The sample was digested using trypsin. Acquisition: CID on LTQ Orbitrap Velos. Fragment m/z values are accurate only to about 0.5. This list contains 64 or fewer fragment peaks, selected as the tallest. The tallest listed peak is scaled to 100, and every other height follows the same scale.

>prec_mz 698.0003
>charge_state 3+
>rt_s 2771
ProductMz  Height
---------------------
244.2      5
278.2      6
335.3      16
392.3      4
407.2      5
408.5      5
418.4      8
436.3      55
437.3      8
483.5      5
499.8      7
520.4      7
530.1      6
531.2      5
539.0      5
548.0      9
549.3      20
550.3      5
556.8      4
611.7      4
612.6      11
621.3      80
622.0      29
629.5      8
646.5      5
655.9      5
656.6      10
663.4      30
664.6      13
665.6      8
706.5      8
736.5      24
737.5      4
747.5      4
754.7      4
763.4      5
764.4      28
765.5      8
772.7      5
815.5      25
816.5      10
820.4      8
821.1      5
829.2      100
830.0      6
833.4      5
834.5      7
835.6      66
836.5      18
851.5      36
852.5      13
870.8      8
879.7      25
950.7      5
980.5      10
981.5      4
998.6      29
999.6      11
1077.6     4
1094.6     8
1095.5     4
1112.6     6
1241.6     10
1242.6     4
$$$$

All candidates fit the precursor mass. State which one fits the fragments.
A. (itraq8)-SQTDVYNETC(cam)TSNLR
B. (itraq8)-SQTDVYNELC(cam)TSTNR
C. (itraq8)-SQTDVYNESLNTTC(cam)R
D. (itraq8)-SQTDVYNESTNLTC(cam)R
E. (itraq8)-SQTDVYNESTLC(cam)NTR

The answer is (itraq8)-SQTDVYNESTNLTC(cam)R, option D.

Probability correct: 0.99
Peak labels: 335.3 -> y2 | 436.3 -> y3 | 549.3 -> y4 | 663.4 -> y5 | 764.4 -> y6 | 851.5 -> y7 | 980.5 -> y8 | 1094.6 -> y9 | 629.5 -> y10^2 | 392.3 -> b1 | 520.4 -> b2 | 736.5 -> b4 | 835.6 -> b5 | 998.6 -> b6 | 1112.6 -> b7 | 556.8 -> b7^2 | 1241.6 -> b8 | 772.7 -> b11^2 | 829.2 -> b12^2 | 879.7 -> b13^2 | 747.5 -> y6-NH3 | 833.4 -> y7-H2O | 1077.6 -> y9-NH3 | 612.6 -> b8-H2O^2 | 655.9 -> b9-H2O^2 | 706.5 -> b10-H2O^2 | 870.8 -> b13-H2O^2 | 548.0 -> y9^2 or b7-H2O^2 | 621.3 -> b8^2 or b3 | 437.3 -> y3+i | 550.3 -> y4+i | 664.6 -> y5+i | 737.5 -> b4+i | 765.5 -> y6+i | 836.5 -> b5+i | 852.5 -> y7+i | 999.6 -> b6+i | 1095.5 -> y9+i | 1242.6 -> b8+i